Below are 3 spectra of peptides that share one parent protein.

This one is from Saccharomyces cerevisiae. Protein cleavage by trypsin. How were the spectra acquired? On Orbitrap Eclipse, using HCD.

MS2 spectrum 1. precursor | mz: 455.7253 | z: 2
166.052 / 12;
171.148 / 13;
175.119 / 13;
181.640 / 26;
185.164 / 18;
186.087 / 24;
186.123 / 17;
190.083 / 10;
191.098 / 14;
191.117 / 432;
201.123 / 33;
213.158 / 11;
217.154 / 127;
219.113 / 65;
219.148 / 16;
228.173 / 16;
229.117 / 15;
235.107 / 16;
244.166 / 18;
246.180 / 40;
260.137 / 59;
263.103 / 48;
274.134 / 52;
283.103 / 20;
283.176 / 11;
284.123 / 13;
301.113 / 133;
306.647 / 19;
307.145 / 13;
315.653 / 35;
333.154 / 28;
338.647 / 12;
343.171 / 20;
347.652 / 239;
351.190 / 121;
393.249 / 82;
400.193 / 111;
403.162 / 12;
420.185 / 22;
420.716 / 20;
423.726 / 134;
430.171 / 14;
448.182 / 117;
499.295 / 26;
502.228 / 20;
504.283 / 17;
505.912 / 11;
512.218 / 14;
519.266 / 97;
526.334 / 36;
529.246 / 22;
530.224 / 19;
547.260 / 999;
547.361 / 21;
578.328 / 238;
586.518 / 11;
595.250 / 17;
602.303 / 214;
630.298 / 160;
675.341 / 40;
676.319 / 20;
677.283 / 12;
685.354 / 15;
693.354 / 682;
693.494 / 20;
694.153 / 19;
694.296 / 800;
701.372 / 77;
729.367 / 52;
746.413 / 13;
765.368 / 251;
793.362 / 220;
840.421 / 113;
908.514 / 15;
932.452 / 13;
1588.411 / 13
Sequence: RGEGFM(ox)VV
Assignment confidence: strong
Fragment matches: 217.154 is y2; 274.134 is b5++; 338.647 is b6-H2O++; 343.171 is b3; 347.652 is b6++; 400.193 is b4; 423.726 is parent-CH4SO++; 504.283 is y5-CH4SO; 519.266 is a5; 529.246 is b5-H2O; 547.260 is b5; 630.298 is b6-CH4SO; 694.296 is b6; 729.367 is b7-CH4SO; 765.368 is a7; 793.362 is b7

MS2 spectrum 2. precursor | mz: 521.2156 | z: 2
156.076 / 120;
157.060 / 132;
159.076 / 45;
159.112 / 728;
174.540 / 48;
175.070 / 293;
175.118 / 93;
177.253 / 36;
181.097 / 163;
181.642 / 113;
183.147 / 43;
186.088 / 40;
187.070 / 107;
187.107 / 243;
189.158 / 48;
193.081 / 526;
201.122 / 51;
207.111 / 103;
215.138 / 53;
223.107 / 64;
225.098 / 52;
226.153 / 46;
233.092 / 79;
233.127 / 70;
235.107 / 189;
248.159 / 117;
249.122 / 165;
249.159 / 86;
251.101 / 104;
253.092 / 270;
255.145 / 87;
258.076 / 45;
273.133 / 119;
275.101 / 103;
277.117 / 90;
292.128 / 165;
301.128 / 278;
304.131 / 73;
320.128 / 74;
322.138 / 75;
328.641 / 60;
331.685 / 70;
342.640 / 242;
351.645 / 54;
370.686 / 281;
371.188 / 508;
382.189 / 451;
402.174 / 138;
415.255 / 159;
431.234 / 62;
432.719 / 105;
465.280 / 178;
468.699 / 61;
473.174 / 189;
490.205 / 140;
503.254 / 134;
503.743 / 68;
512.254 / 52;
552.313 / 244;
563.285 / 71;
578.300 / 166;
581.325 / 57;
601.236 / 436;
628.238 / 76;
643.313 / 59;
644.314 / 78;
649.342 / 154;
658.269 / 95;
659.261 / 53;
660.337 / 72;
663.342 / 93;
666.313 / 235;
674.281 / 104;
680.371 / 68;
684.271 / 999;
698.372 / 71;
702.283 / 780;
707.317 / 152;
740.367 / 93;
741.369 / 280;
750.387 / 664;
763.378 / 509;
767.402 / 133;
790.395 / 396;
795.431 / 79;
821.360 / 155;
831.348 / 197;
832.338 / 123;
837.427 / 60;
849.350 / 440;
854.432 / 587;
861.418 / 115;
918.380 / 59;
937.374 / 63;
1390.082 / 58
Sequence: HYGDQTFSS
Assignment confidence: very strong
Fragment matches: 175.070 is y2-H2O; 193.081 is y2; 273.133 is a2; 301.128 is b2; 322.138 is y3-H2O; 342.640 is b6-H2O++; 351.645 is b6++; 468.699 is b8++; 473.174 is b4; 601.236 is b5; 684.271 is y6; 702.283 is b6; 821.360 is a7; 831.348 is b7-H2O; 832.338 is b7-NH3; 849.350 is b7; 918.380 is b8-H2O

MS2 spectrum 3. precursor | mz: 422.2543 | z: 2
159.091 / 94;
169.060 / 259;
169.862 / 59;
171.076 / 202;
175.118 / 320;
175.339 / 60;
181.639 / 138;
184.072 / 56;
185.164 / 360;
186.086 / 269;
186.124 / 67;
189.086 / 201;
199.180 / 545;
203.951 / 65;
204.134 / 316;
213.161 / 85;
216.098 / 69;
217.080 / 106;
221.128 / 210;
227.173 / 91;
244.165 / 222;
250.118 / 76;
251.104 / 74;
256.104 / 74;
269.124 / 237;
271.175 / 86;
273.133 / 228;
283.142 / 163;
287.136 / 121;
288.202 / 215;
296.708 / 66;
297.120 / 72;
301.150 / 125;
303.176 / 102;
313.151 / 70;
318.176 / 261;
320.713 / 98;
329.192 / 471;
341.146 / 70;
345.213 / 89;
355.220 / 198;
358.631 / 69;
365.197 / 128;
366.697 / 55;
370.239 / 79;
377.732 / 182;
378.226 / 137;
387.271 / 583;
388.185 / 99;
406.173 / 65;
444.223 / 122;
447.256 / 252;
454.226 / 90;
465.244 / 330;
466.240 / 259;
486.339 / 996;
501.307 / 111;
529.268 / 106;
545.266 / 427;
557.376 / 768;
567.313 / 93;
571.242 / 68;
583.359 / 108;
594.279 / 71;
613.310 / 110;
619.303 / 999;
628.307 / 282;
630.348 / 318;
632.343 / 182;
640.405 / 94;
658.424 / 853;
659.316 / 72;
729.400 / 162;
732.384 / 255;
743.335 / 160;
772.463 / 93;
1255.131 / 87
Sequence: ANTAVVIR
Assignment confidence: very strong
Fragment matches: 169.060 is b2-NH3; 175.118 is y1; 186.086 is b2; 269.124 is b3-H2O; 271.175 is y2-NH3; 287.136 is b3; 288.202 is y2; 320.713 is y6-H2O++; 341.146 is b4-NH3; 377.732 is y7-H2O++; 378.226 is y7-NH3++; 387.271 is y3; 486.339 is y4; 557.376 is y5; 658.424 is y6; 772.463 is y7

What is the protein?
Plasma membrane ATPase 1 (PMA1, P05030).

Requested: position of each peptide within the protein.
ANTAVVIR (177-184), HYGDQTFSS (240-248), RGEGFMVV (253-260).

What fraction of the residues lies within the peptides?
25 of the 918 residues, or 3%.